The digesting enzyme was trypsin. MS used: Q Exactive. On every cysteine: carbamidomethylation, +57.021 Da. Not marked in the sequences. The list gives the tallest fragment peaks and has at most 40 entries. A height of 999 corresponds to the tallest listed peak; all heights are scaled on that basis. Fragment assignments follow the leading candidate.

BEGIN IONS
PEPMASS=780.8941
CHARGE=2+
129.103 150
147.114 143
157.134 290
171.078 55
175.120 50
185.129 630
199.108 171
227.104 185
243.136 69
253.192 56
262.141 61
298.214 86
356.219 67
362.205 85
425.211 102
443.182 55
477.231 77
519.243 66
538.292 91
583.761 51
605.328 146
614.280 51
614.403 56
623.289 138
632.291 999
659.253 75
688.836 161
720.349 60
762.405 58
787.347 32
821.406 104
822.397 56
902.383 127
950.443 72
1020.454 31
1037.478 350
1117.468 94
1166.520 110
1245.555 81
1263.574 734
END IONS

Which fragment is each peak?
| m/z | ion |
|---|---|
| 147.114 | y1 +K |
| 362.205 | y3 +SQ |
| 477.231 | y4 +D |
| 605.328 | y5 +K |
| 720.349 | y6 +D |
| 821.406 | y7 +T |
| 950.443 | y8 +E |
| 1037.478 | y9 +S |
| 519.243 | y9^2 |
| 1166.520 | y10 +E |
| 583.761 | y10^2 |
| 1263.574 | y11 +P |
| 632.291 | y11^2 |
| 688.836 | y12^2 +L |
| 185.129 | b2 +AL |
| 298.214 | b3 +L |
| 129.103 | y1-18 |
| 1020.454 | y9-17 |
| 1245.555 | y11-18 |
| 623.289 | y11-18^2 |
| 157.134 | a2 |
| 199.108 | int(PE-28) |
| 227.104 | int(PE) |
| 443.182 | int(PESE) |
| 659.253 | int(PESETD) |

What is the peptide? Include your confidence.
ALLPESETDKDSQK (prob. 99%)

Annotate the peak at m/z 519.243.
m/z 519.243 is due to y9^2, that is, the last 9 residues (SETDKDSQK), charge 2+.

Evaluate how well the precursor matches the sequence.
+3.7 ppm, based on a calculated m/z of 780.8912.

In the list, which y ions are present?
y1, y3, y4, y5, y6, y7, y8, y9, y10, y11 and y12.

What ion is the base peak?
The peak at m/z 632.291 belongs to y11^2, i.e. the last 11 residues (PESETDKDSQK), charge 2+.